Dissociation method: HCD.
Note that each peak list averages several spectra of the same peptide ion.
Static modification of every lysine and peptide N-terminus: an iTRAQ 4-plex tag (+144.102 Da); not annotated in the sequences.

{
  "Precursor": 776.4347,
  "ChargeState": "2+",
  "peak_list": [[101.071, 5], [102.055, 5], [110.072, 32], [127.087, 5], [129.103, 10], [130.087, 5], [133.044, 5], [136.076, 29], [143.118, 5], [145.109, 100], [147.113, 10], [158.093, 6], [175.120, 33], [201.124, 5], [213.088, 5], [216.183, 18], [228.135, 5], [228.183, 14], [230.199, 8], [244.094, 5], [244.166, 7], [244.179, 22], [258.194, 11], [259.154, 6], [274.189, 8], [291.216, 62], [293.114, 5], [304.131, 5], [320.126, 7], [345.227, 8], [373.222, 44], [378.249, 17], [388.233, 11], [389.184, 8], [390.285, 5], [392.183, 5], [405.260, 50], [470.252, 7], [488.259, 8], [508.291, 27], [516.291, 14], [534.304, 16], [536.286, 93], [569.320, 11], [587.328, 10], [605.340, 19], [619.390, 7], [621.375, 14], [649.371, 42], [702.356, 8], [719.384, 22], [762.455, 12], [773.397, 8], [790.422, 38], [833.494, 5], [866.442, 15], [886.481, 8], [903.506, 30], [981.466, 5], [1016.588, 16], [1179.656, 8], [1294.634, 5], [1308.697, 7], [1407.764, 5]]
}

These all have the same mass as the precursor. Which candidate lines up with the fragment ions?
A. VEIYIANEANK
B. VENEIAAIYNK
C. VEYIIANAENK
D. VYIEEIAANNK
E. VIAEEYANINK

VEYIIANAENK, labeled C. How many b and y ions match? 13 for A, 6 for B, 16 for C, 6 for D and 4 for E.

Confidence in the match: near certain
Ion assignments:
imm E	102.055
imm Y	136.076
tag ion	145.109
a1	216.183
int EN	244.094
b1	244.179
y1-NH3	274.189
y1	291.216
int EY	293.114
a2	345.227
b2	373.222
y2-NH3	388.233
y2	405.260
a3	508.291
y3-H2O	516.291
y3	534.304
b3	536.286
y4-H2O	587.328
y4	605.340
a4	621.375
b4	649.371
y5-NH3	702.356
y5	719.384
b5	762.455
y6-NH3	773.397
y6	790.422
b6	833.494
y7-NH3	886.481
y7	903.506
y8	1016.588
y9	1179.656
y10	1308.697